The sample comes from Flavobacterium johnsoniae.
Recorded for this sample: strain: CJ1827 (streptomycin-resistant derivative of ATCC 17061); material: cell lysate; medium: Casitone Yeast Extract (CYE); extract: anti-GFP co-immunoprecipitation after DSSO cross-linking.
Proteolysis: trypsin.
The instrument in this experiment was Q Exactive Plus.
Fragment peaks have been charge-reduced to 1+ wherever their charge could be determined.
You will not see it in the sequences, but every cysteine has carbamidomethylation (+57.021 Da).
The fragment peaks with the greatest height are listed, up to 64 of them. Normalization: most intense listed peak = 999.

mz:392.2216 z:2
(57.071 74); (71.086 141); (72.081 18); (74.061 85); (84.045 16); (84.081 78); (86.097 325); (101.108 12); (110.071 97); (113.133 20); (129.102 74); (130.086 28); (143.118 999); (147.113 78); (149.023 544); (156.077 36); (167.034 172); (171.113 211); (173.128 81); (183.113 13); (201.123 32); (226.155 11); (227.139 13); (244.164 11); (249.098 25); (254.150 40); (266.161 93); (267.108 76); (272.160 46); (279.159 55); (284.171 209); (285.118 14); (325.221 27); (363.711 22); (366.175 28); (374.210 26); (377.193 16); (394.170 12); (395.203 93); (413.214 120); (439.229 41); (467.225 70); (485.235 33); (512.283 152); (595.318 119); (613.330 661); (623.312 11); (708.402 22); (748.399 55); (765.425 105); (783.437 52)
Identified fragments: 147.113 [y1]; 284.171 [y2]; 413.214 [y3]; 512.283 [y4]; 613.330 [y5]; 363.711 [y6++]; 171.113 [b2]; 272.160 [b3]; 129.102 [y1-H2O]; 130.086 [y1-NH3]; 266.161 [y2-H2O]; 395.203 [y3-H2O]; 595.318 [y5-H2O]; 708.402 [y6-H2O]; 254.150 [b3-H2O]; 143.118 [a2]; 244.164 [a3]; 783.437 [prec]; 173.128 [TV-CO internal]; 183.113 [TV-H2O internal]; 201.123 [TV internal]; 249.098 [EH-H2O internal]; 267.108 [EH internal]; 366.175 [VEH internal]; 467.225 [TVEH internal]; 72.081 [Imm-V]; 74.061 [Imm-T]; 84.045 [Imm-E-H2O]; 84.081 [Imm-K-NH3]; 86.097 [Imm-L/I]; 101.108 [Imm-K]; 110.071 [Imm-H]
Proposed peptide: GLTVEHK
Probability: 99%
Chemical formula: C34H58N10O11 | Monoisotopic mass: 782.4287 Da | Explained intensity: 74% | Bonds covered: 6 of 6 | Species: Flavobacterium johnsoniae